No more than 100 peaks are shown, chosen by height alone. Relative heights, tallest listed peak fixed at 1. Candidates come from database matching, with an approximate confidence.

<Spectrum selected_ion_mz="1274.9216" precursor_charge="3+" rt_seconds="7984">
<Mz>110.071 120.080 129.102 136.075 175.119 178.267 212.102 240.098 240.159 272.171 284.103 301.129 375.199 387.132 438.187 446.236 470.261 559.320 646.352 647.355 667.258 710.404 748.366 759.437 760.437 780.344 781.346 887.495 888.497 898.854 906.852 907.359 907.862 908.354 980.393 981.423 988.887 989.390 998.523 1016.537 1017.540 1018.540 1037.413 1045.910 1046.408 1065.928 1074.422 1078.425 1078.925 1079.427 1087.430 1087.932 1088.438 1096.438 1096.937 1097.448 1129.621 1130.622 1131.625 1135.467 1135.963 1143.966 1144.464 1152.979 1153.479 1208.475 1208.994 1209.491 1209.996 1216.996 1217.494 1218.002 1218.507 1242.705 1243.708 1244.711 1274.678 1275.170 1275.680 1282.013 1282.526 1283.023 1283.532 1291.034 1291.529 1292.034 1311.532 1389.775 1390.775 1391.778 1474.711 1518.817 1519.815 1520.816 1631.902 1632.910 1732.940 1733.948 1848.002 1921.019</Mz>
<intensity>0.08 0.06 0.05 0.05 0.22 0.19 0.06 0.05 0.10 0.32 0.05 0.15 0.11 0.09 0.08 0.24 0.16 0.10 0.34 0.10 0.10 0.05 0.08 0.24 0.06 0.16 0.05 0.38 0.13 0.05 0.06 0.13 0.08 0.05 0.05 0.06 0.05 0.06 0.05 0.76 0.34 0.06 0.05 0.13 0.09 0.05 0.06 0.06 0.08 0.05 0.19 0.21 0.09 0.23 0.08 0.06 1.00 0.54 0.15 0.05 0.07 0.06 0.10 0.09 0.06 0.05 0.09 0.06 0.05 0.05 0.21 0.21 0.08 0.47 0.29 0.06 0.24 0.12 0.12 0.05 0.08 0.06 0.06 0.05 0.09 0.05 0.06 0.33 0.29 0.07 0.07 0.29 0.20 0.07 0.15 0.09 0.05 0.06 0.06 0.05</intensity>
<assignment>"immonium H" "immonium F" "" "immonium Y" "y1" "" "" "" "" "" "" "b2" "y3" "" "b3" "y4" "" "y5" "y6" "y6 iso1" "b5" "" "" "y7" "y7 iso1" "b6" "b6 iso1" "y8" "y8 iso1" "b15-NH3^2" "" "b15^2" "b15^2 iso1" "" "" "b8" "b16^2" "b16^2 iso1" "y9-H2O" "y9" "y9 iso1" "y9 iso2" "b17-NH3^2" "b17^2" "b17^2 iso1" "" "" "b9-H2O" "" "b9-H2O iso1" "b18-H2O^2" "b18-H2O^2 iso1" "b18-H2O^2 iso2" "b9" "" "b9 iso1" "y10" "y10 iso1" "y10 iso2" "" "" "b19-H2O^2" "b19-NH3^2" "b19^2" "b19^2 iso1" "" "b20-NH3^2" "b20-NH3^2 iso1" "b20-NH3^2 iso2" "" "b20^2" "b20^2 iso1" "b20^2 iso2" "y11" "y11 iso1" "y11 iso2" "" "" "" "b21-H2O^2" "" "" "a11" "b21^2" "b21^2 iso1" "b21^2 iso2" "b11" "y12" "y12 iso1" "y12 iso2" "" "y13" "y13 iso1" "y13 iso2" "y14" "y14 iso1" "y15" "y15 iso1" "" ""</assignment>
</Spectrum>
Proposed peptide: YHHNDISNDSQSH[+15.9949]FDYNTLEFIIEQLSIAAER, probability 0.70; alternatively anything else, probability 0.30

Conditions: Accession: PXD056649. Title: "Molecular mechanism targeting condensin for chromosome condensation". In terms of species, the sample is from Saccharomyces cerevisiae. Purified proteins crosslinked with BS3 (or EDC/NHS), resolved by SDS-PAGE, bands reduced, alkylated, digested with GluC plus trypsin or trypsin only; EASY-Spray 50 cm C18 nanoLC, Orbitrap Fusion Lumos, high/high MS and MS2 in Orbitrap. Conditions of this sample: material: recombinant Sgo1 (350-590) with Ycg1 (6-932, delta 499-555)-Brn1 (384-529); treatment: BS3 crosslinking; extract: gel band, trypsin digest. Digestion protease: trypsin. MS instrument: Orbitrap Fusion Lumos.